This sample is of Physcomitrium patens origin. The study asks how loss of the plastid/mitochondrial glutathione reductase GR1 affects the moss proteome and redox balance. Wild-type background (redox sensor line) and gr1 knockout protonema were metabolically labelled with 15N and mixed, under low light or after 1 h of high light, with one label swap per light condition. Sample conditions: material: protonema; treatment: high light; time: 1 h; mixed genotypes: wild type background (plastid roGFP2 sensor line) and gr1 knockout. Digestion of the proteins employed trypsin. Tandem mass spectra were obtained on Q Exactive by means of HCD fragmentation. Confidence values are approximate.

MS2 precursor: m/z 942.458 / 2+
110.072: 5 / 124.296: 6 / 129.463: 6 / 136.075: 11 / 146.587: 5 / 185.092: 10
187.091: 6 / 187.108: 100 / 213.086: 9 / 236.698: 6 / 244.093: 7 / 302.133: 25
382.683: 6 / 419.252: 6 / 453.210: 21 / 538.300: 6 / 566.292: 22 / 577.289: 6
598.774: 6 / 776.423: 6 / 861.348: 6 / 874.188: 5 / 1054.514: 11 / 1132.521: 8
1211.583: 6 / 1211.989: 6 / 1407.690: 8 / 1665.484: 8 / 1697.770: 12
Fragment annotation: 110.072 -> immonium H; 136.075 -> immonium Y; 185.092 -> int DP-CO; 187.108 -> y2+; 213.086 -> int DP; 244.093 -> int DQ; 302.133 -> y3+; 453.210 -> b4+; 566.292 -> b5+; 577.289 -> b10++; 776.423 -> b7+; 1054.514 -> b9+; 1697.770 -> b15+
Plausible peptides:
#1 DSIHIPIYDVDQSVDPA (prob. 90%)
Formula: C83H126N20O30
Share of listed intensity explained: 71%
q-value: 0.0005
From protein: Rhodanese domain-containing protein (LOC112283458, A9RKM5)
Neutral mass: 1882.901 Da
Cleavage: one end was not made by the enzyme
Stretches of unproven order: D1-H4, P6-I7, Y8-D9, D11-V14, P16-A17